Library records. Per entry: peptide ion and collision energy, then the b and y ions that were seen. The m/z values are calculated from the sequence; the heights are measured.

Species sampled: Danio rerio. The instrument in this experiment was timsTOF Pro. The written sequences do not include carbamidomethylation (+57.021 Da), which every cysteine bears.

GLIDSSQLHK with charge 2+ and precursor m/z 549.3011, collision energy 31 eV
284.172 ... 0.29 y2
284.197 ... 0.06 b3
397.256 ... 0.54 y3
399.224 ... 0.04 b4
525.314 ... 0.24 y4
573.288 ... 0.14 b6
612.346 ... 0.41 y5
699.378 ... 0.52 y6
814.405 ... 1.00 y7
814.430 ... 0.11 b8
927.489 ... 0.24 y8
951.489 ... 0.10 b9

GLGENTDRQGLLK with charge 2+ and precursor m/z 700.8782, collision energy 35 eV
228.134 ... 0.24 b3
260.197 ... 1.00 y2
357.177 ... 0.48 b4
373.281 ... 0.76 y3
430.302 ... 0.98 y4
471.220 ... 0.45 b5
558.361 ... 0.49 y5
572.267 ... 0.46 b6
687.294 ... 0.29 b7
714.462 ... 0.63 y6
829.489 ... 0.39 y7
843.396 ... 0.10 b8
930.537 ... 0.31 y8
971.454 ... 0.11 b9
1028.476 ... 0.43 b10
1044.580 ... 0.73 y9
1141.560 ... 0.90 b11
1173.622 ... 0.12 y10
1230.644 ... 0.65 y11
1254.644 ... 0.16 b12
1343.728 ... 0.10 y12

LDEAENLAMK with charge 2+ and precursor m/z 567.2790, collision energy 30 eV
229.118 ... 0.57 b2
278.153 ... 0.34 y2
349.190 ... 0.84 y3
358.161 ... 0.61 b3
429.198 ... 0.30 b4
462.274 ... 0.69 y4
558.241 ... 0.40 b5
576.317 ... 0.55 y5
672.284 ... 0.23 b6
705.360 ... 1.00 y6
776.397 ... 0.65 y7
785.368 ... 0.15 b7
905.440 ... 0.64 y8
1020.467 ... 0.44 y9

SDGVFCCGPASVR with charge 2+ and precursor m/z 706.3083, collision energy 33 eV
203.066 ... 0.70 b2
260.088 ... 1.00 b3
274.187 ... 0.37 y2
359.156 ... 0.93 b4
361.219 ... 0.53 y3
529.309 ... 0.33 y5
586.331 ... 0.69 y6
666.255 ... 0.62 b6
746.361 ... 0.89 y7
906.392 ... 0.33 y8
1053.460 ... 0.16 y9
1152.529 ... 0.18 y10

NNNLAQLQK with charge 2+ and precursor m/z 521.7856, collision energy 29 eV
229.093 ... 0.15 b2
275.171 ... 0.71 y2
343.136 ... 1.00 b3
388.255 ... 0.79 y3
456.220 ... 0.75 b4
516.314 ... 0.92 y4
527.257 ... 0.41 b5
587.351 ... 0.69 y5
655.316 ... 0.33 b6
700.435 ... 0.54 y6
768.400 ... 0.18 b7
814.478 ... 0.31 y7
928.521 ... 0.20 y8

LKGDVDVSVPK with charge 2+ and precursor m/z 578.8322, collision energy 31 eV
242.186 ... 0.08 b2
244.166 ... 1.00 y2
299.208 ... 0.09 b3
343.234 ... 0.16 y3
414.235 ... 0.59 b4
430.266 ... 0.29 y4
513.303 ... 0.34 b5
529.334 ... 0.40 y5
628.330 ... 0.28 b6
644.361 ... 0.35 y6
727.398 ... 0.16 b7
743.430 ... 0.31 y7
814.430 ... 0.46 b8
858.457 ... 0.10 y8
913.499 ... 0.25 b9
915.478 ... 0.96 y9
1043.573 ... 0.11 y10

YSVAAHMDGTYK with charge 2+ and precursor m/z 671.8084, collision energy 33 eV
251.103 ... 0.36 b2
310.176 ... 0.30 y2
350.171 ... 0.71 b3
411.224 ... 0.33 y3
421.208 ... 0.42 b4
468.245 ... 1.00 y4
492.245 ... 0.22 b5
583.272 ... 0.50 y5
629.304 ... 0.49 b6
714.313 ... 0.41 y6
760.345 ... 0.28 b7
851.372 ... 0.46 y7
875.372 ... 0.17 b8
922.409 ... 0.52 y8
932.393 ... 0.22 b9
993.446 ... 0.36 y9
1033.441 ... 0.29 b10
1092.514 ... 0.15 y10
1179.546 ... 0.16 y11
1196.504 ... 0.31 b11

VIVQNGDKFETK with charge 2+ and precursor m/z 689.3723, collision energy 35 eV
213.160 ... 0.49 b2
248.160 ... 0.42 y2
312.228 ... 1.00 b3
377.203 ... 0.65 y3
440.287 ... 0.58 b4
524.271 ... 0.61 y4
554.330 ... 0.13 b5
611.351 ... 0.53 b6
652.366 ... 0.78 y5
726.378 ... 0.31 b7
767.393 ... 0.39 y6
824.415 ... 0.14 y7
854.473 ... 0.29 b8
938.458 ... 0.34 y8
1001.541 ... 0.34 b9
1066.516 ... 0.13 y9
1130.584 ... 0.16 b10
1165.585 ... 0.35 y10
1278.669 ... 0.25 y11

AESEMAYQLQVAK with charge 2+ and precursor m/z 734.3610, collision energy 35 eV
201.087 ... 0.27 b2
218.150 ... 0.29 y2
288.119 ... 0.43 b3
317.218 ... 0.55 y3
417.162 ... 0.30 b4
445.277 ... 0.08 y4
548.202 ... 0.73 b5
558.361 ... 0.62 y5
619.239 ... 0.36 b6
686.420 ... 0.50 y6
782.303 ... 0.18 b7
849.483 ... 1.00 y7
910.361 ... 0.09 b8
920.520 ... 0.24 y8
1023.445 ... 0.12 b9
1051.560 ... 0.17 y9
1151.504 ... 0.08 b10
1180.603 ... 0.17 y10
1267.635 ... 0.33 y11

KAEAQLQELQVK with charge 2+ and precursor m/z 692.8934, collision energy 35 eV
246.181 ... 0.41 y2
329.182 ... 0.35 b3
374.240 ... 0.47 y3
400.219 ... 0.50 b4
487.324 ... 0.41 y4
528.278 ... 0.48 b5
616.366 ... 0.83 y5
641.362 ... 0.54 b6
744.425 ... 1.00 y6
769.420 ... 0.26 b7
857.509 ... 0.35 y7
898.463 ... 0.34 b8
985.568 ... 0.52 y8
1011.547 ... 0.31 b9
1056.605 ... 0.27 y9
1139.605 ... 0.09 b10
1185.647 ... 0.12 y10
1238.674 ... 0.42 b11
1256.684 ... 0.27 y11

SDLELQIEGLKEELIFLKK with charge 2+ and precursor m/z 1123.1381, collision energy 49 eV
275.208 ... 1.00 y2
316.150 ... 0.11 b3
388.292 ... 0.62 y3
445.193 ... 0.52 b4
535.360 ... 0.49 y4
558.277 ... 0.33 b5
648.444 ... 0.52 y5
686.336 ... 0.89 b6
761.528 ... 0.13 y6
799.420 ... 0.41 b7
890.571 ... 0.11 y7
928.462 ... 0.21 b8
985.484 ... 0.38 b9
1098.568 ... 0.66 b10
1317.814 ... 0.28 y11